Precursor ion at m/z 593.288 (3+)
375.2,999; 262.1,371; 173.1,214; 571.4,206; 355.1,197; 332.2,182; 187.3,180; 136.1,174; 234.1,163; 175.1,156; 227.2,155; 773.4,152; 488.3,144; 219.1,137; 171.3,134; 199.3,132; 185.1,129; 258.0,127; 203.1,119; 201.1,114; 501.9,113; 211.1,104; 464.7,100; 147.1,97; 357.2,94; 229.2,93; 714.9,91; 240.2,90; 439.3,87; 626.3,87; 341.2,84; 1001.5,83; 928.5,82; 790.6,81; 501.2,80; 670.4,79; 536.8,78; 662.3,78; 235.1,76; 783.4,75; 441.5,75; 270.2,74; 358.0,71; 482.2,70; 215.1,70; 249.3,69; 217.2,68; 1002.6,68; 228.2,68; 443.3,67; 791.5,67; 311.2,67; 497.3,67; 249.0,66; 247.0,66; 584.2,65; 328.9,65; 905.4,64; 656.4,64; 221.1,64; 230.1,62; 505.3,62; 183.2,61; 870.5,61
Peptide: DSFVQEAPMFERPPK
Confidence in the match: 99%
Runners-up: none
Formula: C80H120N20O24S | Monoisotopic mass: 1776.8505 Da | Matched intensity: 23% | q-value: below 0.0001 | Taxon: Prymnesium parvum | Precursor neutral mass: 1776.842 Da | Order not shown by the fragments: D1-S2, V4-E6, P8-M9
Assignments: 332.2 [b3-H2O], 175.1 [a2], 227.2 [y2-NH3], 773.4 [y6], 171.3 [y3(2+)], 185.1 [b2-H2O], 203.1 [b2], 147.1 [y1], 714.9 [y12(2+)], 626.3 [y5], 341.2 [y3], 1001.5 [y8], 501.2 [y8(2+)], 536.8 [y9(2+)], 249.3 [y4(2+)], 497.3 [y4]

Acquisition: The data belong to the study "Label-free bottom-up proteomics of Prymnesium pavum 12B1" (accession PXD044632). The origin of the sample is Prymnesium parvum. The protease here was trypsin. Peptides were fragmented with HCD and the spectra were recorded on Orbitrap Fusion. Expect fragment mass errors of up to 0.5 m/z.